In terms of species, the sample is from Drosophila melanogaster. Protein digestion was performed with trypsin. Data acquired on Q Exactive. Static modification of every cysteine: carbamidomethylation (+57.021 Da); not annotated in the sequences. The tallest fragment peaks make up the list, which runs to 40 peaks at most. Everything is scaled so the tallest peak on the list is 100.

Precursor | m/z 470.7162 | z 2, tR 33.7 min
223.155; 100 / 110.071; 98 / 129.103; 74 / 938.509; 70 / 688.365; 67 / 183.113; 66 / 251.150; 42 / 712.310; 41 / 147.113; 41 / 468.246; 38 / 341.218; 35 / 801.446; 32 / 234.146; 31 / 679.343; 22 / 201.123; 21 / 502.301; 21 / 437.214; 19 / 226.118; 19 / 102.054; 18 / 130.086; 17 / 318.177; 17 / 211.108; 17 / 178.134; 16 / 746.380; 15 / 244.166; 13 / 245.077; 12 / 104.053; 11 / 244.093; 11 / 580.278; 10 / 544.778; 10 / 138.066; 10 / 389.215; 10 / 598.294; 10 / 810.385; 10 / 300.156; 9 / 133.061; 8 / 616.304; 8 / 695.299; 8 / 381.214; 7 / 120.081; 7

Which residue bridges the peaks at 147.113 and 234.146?
With a residue mass of 87.032, serine (S) matches the gap of 87.033.

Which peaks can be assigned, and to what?
- 129.103: y1-H2O
- 712.310: y6
- 147.113: y1
- 468.246: y4
- 234.146: y2
- 201.123: a2
- 102.054: a1
- 130.086: y1-NH3
- 211.108: b2-H2O
- 381.214: y3
- 120.081: F immonium

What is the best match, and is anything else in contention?
EVDESFSK [0.99]
Likely interfering peptide: HIADLAGNK (2+), giving b2 251.150, y3 318.177, y4 389.215, b4 437.214, y5 502.301, y7 688.365, y8 801.446